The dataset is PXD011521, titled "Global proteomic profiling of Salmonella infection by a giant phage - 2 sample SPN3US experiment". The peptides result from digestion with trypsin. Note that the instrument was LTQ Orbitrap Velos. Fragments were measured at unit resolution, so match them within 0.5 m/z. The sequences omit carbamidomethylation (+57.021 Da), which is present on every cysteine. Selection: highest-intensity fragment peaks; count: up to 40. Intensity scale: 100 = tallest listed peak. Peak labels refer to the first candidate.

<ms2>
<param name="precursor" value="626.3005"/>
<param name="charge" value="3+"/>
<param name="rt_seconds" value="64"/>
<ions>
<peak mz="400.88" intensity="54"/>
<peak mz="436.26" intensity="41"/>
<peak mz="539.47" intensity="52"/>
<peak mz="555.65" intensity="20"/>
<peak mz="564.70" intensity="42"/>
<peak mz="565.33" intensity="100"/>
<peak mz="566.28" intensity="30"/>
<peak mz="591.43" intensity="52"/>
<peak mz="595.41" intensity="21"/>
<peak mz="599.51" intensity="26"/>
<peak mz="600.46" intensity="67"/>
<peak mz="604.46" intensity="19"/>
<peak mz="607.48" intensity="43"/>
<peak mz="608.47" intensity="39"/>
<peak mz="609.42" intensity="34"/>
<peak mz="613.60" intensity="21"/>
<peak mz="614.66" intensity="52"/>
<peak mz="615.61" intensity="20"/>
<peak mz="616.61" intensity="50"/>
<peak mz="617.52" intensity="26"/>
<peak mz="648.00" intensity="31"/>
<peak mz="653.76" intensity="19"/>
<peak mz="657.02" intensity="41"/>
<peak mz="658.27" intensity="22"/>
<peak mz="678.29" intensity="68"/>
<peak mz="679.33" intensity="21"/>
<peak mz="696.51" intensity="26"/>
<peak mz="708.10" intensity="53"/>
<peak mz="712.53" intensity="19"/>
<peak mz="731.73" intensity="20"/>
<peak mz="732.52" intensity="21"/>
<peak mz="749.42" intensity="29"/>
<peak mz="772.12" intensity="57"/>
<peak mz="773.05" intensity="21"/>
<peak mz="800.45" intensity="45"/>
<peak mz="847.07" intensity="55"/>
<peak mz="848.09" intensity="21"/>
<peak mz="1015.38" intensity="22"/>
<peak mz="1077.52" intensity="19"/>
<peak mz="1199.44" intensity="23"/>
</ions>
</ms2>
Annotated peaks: 436.26 [y3], 565.33 [y4], 678.29 [y5], 749.42 [y6], 696.51 [y12^2+], 731.73 [y13^2+], 847.07 [y15^2+], 1015.38 [b10], 564.70 [b11^2+], 600.46 [b12^2+], 657.02 [b13^2+], 591.43 [b12-H2O^2+], 648.00 [b13-H2O^2+], 712.53 [b14-H2O^2+], 566.28 [y4 iso1], 679.33 [y5 iso1]
Sequence: ALTEAN[Deamidated]GDIELAIENM[Oxidation]R (95%)
Elemental formula: C77H129N21O31S
Calculated mass: 1875.8884 Da
Error: -4.7 ppm
Matched intensity: 46%
Bonds covered: 8 of 16
Neutral mass: 1875.880 Da
Order not shown by the fragments: A1-L2, T3-E4, N6-E10, N15-R17